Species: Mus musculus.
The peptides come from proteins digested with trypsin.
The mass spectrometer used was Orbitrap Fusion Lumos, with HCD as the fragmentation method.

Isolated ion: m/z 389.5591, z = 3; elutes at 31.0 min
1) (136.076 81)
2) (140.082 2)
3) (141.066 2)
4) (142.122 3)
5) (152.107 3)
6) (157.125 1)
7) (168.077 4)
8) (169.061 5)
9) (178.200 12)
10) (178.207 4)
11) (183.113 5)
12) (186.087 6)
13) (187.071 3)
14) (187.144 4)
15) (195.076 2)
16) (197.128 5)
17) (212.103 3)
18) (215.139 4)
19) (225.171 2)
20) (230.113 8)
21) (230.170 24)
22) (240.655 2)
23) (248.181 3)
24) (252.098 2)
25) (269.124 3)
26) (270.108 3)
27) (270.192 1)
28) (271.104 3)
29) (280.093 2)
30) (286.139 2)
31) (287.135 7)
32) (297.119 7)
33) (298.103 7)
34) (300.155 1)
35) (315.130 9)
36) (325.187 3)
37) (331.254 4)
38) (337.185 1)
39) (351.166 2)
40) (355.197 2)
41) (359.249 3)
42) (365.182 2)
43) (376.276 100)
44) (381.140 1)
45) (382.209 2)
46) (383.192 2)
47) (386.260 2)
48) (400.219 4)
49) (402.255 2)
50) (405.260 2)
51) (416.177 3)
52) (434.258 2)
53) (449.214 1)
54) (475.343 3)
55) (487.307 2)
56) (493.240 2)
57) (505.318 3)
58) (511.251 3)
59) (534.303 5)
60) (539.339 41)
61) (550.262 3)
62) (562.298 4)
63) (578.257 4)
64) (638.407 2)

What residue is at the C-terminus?
Lysine, symbol K.

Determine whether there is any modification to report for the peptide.
Yes, namely a TMT 6/10/11-plex tag on K8.

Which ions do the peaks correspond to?
376.276 [y1+]; 539.339 [y2+]; 638.407 [y3+]; 215.139 [b2+]; 400.219 [b4+]; 359.249 [y1-NH3+]; 197.128 [b2-H2O+]; 325.187 [b3-H2O+]; 382.209 [b4-H2O+]; 383.192 [b4-NH3+]; 511.251 [b5-H2O+]; 187.144 [a2+]; 169.061 [internal GE-H2O]; 186.087 [internal QG]; 187.071 [internal GE]; 212.103 [internal TQ-H2O]; 230.113 [internal TQ]; 269.124 [internal TQG-H2O]; 286.139 [internal GEV]; 287.135 [internal TQG]; 297.119 [internal QGE-H2O]; 315.130 [internal QGE]; 416.177 [internal TQGE]; 136.076 [Y immonium]; 230.170 [tag ion]

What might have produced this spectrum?
LTQGEVYK(+229.16)
Chance of being right: 0.99

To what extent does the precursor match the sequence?
Expected m/z 389.5588; deviation +0.8 ppm.

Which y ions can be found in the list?
y1, y2 and y3.

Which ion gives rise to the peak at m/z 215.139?
Identity of m/z 215.139: b2+ - the first 2 residues (LT), charge 1+.